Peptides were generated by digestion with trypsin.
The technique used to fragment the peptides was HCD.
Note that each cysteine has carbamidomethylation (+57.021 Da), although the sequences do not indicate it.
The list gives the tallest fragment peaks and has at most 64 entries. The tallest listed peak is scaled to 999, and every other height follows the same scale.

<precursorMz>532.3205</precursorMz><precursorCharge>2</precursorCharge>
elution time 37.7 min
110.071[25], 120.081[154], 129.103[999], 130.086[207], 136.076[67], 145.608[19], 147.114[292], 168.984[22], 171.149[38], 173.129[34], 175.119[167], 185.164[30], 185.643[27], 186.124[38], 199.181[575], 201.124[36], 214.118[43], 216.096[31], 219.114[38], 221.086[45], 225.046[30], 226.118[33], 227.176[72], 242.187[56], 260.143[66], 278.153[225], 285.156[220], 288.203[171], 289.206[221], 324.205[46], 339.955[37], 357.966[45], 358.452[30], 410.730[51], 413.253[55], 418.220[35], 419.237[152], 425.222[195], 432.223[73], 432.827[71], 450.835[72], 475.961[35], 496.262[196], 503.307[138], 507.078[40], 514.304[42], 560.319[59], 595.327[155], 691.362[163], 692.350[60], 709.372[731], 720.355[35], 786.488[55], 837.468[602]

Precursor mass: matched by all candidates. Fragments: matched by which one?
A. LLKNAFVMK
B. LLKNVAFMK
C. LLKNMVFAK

It is B, LLKNVAFMK. b and y ion matches: 8 for A, 10 for B and 6 for C.

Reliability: 99%
Annotation:
120.081: immonium F
129.103: y1-H2O
130.086: y1-NH3
147.114: y1
186.124: internal NV-CO
199.181: a2
214.118: internal NV
219.114: internal AF
227.176: b2
242.187: internal LK
260.143: y2-H2O
278.153: y2
285.156: internal NVA
413.253: internal KNVA
419.237: y7(2+)
425.222: y3
432.223: internal NVAF
496.262: y4
595.327: y5
692.350: y6-NH3
709.372: y6
786.488: b7
837.468: y7